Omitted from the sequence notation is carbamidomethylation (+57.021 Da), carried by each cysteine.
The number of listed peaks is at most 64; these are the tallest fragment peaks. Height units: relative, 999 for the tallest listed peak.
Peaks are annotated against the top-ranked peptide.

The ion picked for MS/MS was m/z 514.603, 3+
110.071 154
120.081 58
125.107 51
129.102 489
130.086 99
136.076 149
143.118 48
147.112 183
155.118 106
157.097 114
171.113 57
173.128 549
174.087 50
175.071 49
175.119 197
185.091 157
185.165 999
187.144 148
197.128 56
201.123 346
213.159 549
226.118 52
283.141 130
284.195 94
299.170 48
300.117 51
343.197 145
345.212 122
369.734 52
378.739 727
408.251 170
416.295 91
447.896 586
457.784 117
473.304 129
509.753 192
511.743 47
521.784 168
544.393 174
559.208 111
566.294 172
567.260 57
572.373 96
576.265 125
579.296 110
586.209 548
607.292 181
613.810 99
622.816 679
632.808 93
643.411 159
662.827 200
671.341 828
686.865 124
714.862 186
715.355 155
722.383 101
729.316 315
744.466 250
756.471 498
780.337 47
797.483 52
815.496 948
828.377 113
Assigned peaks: 147.11 = y1+ +K; 416.30 = y3+ +IR; 544.39 = y4+ +K; 756.47 = y6+ +PD; 378.74 = y6++; 521.78 = y9++ +NGD; 579.30 = y10++ +D; 622.82 = y11++ +S; 671.34 = y12++ +P; 447.90 = y12+++; 714.86 = y13++ +S; 201.12 = b2+ +LS; 129.10 = y1-H2O+; 130.09 = y1-NH3+; 369.73 = y6-H2O++; 613.81 = y11-H2O++; 662.83 = y12-NH3++; 173.13 = a2+; 300.12 = internal PSD; 586.21 = internal PSDNGD
Best match: LSPSDNGDPDKIRK 99%
PTMs: none
Matched intensity: 48%
Bonds covered: 9 of 13
Measured neutral mass: 1540.787 Da
Residues the ladder does not order: N6-D8, P9-D10, I12-R13

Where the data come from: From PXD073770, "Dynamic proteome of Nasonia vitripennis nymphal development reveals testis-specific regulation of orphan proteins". Species of origin: Nasonia vitripennis. enzyme=trypsin. Instrument: Q Exactive HF.